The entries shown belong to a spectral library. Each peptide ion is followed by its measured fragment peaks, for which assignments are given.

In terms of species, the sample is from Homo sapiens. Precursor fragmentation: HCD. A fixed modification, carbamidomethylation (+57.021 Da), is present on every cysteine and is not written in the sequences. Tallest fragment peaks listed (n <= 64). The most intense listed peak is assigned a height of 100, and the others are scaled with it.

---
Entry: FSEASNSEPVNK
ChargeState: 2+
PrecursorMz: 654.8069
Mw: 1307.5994
x: [120.08, 129.10, 130.09, 147.11, 158.09, 162.09, 169.13, 173.09, 175.12, 189.09, 197.13, 199.07, 202.08, 207.11, 216.10, 217.08, 217.10, 226.12, 228.10, 235.11, 243.14, 244.13, 244.17, 261.16, 282.15, 286.15, 288.12, 311.17, 312.16, 329.18, 341.22, 346.14, 353.18, 360.22, 364.15, 373.21, 385.22, 410.20, 425.21, 439.27, 440.25, 457.28, 460.24, 471.18, 474.26, 489.19, 511.32, 526.25, 539.33, 557.29, 568.31, 580.24, 586.32, 612.37, 636.34, 637.34, 661.29, 673.35, 787.39, 817.38, 874.43, 945.46, 1074.51, 1161.54]
abundance: [39, 15, 5, 9, 7, 7, 6, 4, 20, 7, 6, 9, 5, 27, 5, 11, 28, 9, 5, 19, 5, 8, 9, 40, 8, 16, 11, 12, 8, 5, 36, 23, 9, 6, 6, 11, 5, 12, 5, 6, 12, 100, 7, 5, 10, 4, 5, 9, 10, 9, 8, 10, 6, 4, 6, 7, 7, 12, 12, 5, 27, 25, 9, 10]
ann: ["immonium F", "y1-H2O", "y1-NH3", "y1", null, null, "PV-CO internal", null, null, "SE-CO internal", "PV internal", "SE-H2O internal", "SN internal", "a2", null, "SE internal", "b2-H2O", null, null, "b2", "y2-H2O", "y2-NH3", null, "y2", null, null, "SEA internal", "PVN internal", null, null, null, "b3-H2O", null, "y3", "b3", null, null, null, null, "y4-H2O", "y4-NH3", "y4", null, null, null, null, null, null, null, null, "y5-H2O", null, "y5", null, null, null, null, "y6", "y7", null, "y8", "y9", "y10", "y11"]
Est. probability: 99%

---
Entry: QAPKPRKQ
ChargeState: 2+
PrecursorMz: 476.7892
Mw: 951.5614
x: [127.09, 129.07, 129.10, 130.05, 147.08, 149.05, 154.10, 155.08, 167.06, 172.11, 178.12, 182.09, 183.08, 200.10, 212.14, 221.08, 225.04, 226.04, 226.16, 227.02, 237.13, 239.10, 240.10, 254.16, 275.17, 280.13, 286.10, 295.10, 299.06, 304.21, 311.89, 313.11, 320.20, 328.71, 365.23, 368.73, 369.12, 377.24, 382.26, 387.86, 395.24, 400.27, 404.25, 412.76, 431.27, 447.35, 459.27, 459.76, 467.78, 468.28, 479.31, 494.27, 510.35, 511.30, 528.33, 607.40, 625.42, 639.39, 656.42, 736.45, 753.47, 789.47, 807.49, 824.51]
abundance: [2, 2, 33, 2, 4, 2, 33, 25, 10, 24, 4, 26, 4, 7, 3, 2, 13, 2, 32, 2, 2, 15, 3, 5, 3, 1, 1, 3, 12, 2, 7, 2, 1, 4, 5, 3, 2, 18, 13, 2, 3, 2, 5, 5, 2, 2, 2, 4, 14, 21, 3, 2, 2, 11, 87, 17, 3, 1, 13, 8, 100, 2, 2, 3]
ann: [null, "y1-H2O", null, "y1-NH3", "y1", null, null, null, null, "a2", null, "b2-H2O", "b2-NH3", "b2", null, null, null, null, "PK internal", null, null, null, null, "PR internal", "y2", "b3-NH3", null, null, null, null, null, null, "y5-NH3++", "y5++", null, "y6-NH3++", null, "y6++", "KPR internal", null, "b7-NH3++", null, "y7-NH3++", "y7++", "y3", null, null, null, "prec-H2O++", "prec-NH3++", "PKPR internal", null, "KPRK internal", "y4-NH3", "y4", "PKPRK internal", null, "y5-NH3", "y5", "y6-NH3", "y6", "b7-NH3", "y7-NH3", "y7"]
Est. probability: 99%

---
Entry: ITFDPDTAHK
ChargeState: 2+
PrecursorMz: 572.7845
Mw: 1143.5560
x: [110.07, 110.65, 112.13, 112.25, 120.08, 129.10, 142.12, 147.11, 149.91, 152.11, 156.08, 169.13, 171.15, 175.12, 187.14, 197.00, 197.13, 205.14, 209.10, 213.09, 215.14, 217.10, 221.13, 235.11, 249.12, 263.10, 266.16, 284.17, 286.83, 291.44, 312.17, 313.17, 329.19, 334.67, 344.20, 355.21, 364.15, 456.26, 494.24, 516.29, 522.23, 540.24, 553.27, 555.29, 634.12, 650.32, 668.33, 686.35, 708.10, 783.36, 784.35, 912.42, 930.43, 934.51, 1031.47]
abundance: [9, 1, 1, 2, 30, 5, 40, 2, 2, 4, 3, 3, 4, 2, 49, 2, 14, 2, 2, 2, 25, 4, 19, 10, 5, 4, 15, 13, 2, 2, 2, 2, 11, 13, 5, 4, 10, 19, 10, 3, 17, 5, 3, 3, 3, 17, 100, 10, 3, 18, 5, 3, 24, 8, 9]
ann: ["immonium H", null, null, null, "immonium F", "y1-H2O", null, "y1", null, null, null, null, null, null, "a2", null, "b2-H2O", null, "AH internal", "DP internal", "b2", null, "TF-CO internal", "FD-CO internal", "TF internal", "FD internal", "y2-H2O", "y2", null, null, null, null, null, "y6++", "b3-H2O", "y3", "TFD internal", "y4", null, null, "PDTAH internal", null, "y5-H2O", null, null, "y6-H2O", "y6", null, null, "y7", null, "y8-H2O", "y8", null, "y9"]
Est. probability: 99%